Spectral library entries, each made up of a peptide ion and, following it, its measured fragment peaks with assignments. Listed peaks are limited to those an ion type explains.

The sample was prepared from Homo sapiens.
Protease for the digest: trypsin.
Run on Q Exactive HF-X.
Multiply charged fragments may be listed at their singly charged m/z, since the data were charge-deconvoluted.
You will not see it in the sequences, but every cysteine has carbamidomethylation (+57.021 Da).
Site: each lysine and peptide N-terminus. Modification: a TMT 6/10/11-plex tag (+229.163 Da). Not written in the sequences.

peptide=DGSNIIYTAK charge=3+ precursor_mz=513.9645
136.076 357 Y immonium
230.170 999 cleaved tag
376.275 421 y1
447.313 232 y2
489.251 58 b3
548.360 165 y3
575.298 113 a4
603.294 689 b4
688.382 189 a5
711.426 78 y4
716.378 248 b5
Estimated confidence: 0.99

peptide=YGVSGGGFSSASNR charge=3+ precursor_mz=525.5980
120.081 999 F immonium
158.092 69 y1-NH3
175.119 190 y1
230.170 510 cleaved tag
376.194 131 y3
393.239 77 b1
447.231 164 y4
450.260 255 b2
521.332 131 a3
534.263 292 y5
549.327 216 b3
618.349 162 b4-H2O
621.295 468 y6
636.359 99 b4
675.370 101 b5-H2O
693.381 75 b5
750.402 157 b6
779.427 114 a7
807.424 402 b7
Estimated confidence: 0.99

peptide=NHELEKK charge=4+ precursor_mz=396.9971
102.055 226 E immonium
110.071 804 H immonium
230.170 999 cleaved tag
241.139 83 b2^2
316.217 126 a1
344.212 476 b1
376.275 258 y1
453.276 129 a2
464.245 73 b2-NH3
481.271 178 b2
733.532 78 y2
862.575 118 y3
975.658 141 y4
Estimated confidence: 0.99